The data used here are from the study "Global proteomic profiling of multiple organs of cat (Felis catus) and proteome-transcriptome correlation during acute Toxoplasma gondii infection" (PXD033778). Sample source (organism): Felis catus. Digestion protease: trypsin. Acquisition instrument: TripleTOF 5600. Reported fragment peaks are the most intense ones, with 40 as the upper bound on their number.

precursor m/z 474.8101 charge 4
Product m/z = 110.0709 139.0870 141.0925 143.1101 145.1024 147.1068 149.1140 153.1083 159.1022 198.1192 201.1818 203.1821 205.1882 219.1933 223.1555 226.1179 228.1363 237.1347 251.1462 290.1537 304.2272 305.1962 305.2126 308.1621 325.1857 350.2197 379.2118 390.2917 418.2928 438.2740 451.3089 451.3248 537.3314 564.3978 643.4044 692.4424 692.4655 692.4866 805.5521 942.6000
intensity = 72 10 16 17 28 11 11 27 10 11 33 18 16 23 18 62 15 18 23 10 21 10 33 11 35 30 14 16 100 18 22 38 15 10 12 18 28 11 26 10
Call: (itraq8)-LPQVLVHLGALK(itraq8), 0.99
Share of listed intensity explained: 42%
Source protein: Queuosine 5'-phosphate N-glycosylase/hydrolase (C9orf64, A0ABI7WK26)
Location: 242-253
Protein's organism: Felis catus
Peak labels: 451.3248: y1 +K(itraq8), 564.3978: y2 +L, 692.4655: y4 +GA, 805.5521: y5 +L, 942.6000: y6 +H, 418.2928: b1 +(itraq8)-L, 643.4044: b3 +PQ, 325.1857: PQV internal, 350.2197: LVH internal, 110.0709: Imm-H, 305.2126: tag ion